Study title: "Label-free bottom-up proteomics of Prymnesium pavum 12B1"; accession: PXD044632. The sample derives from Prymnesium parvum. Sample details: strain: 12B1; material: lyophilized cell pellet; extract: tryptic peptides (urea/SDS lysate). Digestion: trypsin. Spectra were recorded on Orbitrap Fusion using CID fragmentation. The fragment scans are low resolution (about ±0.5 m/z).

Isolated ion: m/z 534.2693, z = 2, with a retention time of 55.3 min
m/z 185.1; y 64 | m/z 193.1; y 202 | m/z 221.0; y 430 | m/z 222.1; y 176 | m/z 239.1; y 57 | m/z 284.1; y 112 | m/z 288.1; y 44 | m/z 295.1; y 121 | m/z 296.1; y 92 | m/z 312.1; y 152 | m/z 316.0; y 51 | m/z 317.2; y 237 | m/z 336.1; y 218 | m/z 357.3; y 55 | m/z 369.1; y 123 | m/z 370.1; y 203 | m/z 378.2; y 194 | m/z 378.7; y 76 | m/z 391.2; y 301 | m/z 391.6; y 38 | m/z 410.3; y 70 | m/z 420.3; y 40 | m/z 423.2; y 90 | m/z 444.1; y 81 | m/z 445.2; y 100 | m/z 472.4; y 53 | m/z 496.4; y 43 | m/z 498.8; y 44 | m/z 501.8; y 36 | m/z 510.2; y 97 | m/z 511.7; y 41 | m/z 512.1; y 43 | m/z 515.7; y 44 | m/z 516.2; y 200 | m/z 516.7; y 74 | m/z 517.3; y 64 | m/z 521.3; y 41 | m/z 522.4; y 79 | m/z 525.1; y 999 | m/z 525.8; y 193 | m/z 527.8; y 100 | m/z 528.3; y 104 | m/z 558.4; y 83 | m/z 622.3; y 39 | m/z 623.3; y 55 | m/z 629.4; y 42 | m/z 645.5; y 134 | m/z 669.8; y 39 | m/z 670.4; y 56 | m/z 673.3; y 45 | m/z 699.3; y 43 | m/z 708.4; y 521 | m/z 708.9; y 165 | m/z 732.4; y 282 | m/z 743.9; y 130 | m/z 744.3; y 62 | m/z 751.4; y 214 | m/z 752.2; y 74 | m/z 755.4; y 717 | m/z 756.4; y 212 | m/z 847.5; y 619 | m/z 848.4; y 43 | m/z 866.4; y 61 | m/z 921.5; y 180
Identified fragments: y3 +GLK = 317.2; y4 +Q = 445.2; y5 +L = 558.4; y6 +S = 645.5; y7 +S = 732.4; y8 +D = 847.5; b2 +GY = 221.0; b3 +D = 336.1; b4 +S = 423.2; b5 +S = 510.2; b6 +L = 623.3; b7 +Q = 751.4; b9 +GL = 921.5; a2 = 193.1; prec-H2O^2 = 525.1; b7 iso1 = 752.2; y8 iso1 = 848.4
Suggested sequence: GYDSSLQGLK
Est. probability: 0.99
Other possibilities: none found
Modifications: none; Elemental formula: C46H74N12O17; Calculated monoisotopic mass: 1066.5295 Da; Intensity explained: 43%; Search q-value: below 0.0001; From protein: Uncharacterized protein (AB1Y20_000038, A0AB34K6Z7); Location: 82-91; Protein's organism: Prymnesium parvum; Order not shown by the fragments: G1-Y2, G8-L9